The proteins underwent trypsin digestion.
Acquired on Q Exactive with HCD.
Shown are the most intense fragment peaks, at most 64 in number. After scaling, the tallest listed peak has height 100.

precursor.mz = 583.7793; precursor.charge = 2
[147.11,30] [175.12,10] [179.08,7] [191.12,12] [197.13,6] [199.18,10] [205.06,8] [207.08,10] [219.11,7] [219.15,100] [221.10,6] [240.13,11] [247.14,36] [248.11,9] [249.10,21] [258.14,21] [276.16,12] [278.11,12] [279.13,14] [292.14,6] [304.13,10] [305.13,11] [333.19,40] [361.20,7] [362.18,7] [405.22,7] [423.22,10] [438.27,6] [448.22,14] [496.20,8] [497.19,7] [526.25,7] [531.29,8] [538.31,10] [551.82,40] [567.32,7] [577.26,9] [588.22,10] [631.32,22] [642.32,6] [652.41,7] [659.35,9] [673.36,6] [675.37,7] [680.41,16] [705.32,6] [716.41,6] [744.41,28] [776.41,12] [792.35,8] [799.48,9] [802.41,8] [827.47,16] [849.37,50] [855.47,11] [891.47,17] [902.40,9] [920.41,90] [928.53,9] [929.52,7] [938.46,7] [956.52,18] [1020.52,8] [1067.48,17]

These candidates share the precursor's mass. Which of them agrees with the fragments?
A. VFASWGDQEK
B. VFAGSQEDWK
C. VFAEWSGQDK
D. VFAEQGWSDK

B
The b and y ions that match come to 6 for A, 10 for B, 5 for C and 5 for D.

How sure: very high
Explained peaks:
- 147.11: y1
- 333.19: y2
- 448.22: y3
- 577.26: y4
- 705.32: y5
- 792.35: y6
- 849.37: y7
- 920.41: y8
- 1067.48: y9
- 247.14: b2
- 902.40: y8-18
- 219.15: a2
- 191.12: int FA-28
- 219.11: int FA
Likely co-fragmented peptide: M[+15.9949]RDVILFEK, charge 2, m/z 583.82; its peaks: b5 631.32, b6 744.41, b7 891.47, b8 1020.52